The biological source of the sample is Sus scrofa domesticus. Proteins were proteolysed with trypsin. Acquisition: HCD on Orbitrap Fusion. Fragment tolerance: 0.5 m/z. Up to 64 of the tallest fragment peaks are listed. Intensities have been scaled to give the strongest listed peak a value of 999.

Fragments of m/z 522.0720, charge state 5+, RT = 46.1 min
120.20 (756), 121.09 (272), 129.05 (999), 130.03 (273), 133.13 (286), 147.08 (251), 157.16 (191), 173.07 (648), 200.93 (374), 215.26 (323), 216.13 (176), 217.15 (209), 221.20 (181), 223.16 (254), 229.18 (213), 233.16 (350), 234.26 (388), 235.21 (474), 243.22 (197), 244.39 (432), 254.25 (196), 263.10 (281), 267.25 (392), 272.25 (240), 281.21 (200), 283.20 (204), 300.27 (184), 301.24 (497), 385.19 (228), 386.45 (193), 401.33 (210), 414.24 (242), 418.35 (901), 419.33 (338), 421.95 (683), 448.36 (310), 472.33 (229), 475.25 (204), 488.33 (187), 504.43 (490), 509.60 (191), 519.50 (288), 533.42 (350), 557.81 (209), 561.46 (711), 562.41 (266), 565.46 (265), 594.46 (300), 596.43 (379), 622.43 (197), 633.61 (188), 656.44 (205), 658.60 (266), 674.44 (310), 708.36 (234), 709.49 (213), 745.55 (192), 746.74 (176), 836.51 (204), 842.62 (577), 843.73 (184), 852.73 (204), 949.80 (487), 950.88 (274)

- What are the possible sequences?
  {"GKDIFIFDGAQHISKPSEAFPSSK": "99%"}

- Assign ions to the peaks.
  147.08 y(1), 234.26 y(2), 418.35 y(4), 565.46 y(5), 301.24 b(3), 414.24 b(4), 561.46 b(5), 281.21 b(5)^2, 674.44 b(6), 401.33 y(4)-17, 283.20 b(3)-18 or y(5)^2, 656.44 b(6)-18 or b(12)-18^2, 120.20 Imm-F, 419.33 y(4) iso1, 562.41 b(5) iso1

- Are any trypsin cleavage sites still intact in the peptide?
  1, C-terminal to K2.

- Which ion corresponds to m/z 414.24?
  Ion b(4) is the peak at m/z 414.24: the first 4 residues (GKDI), charge 1+.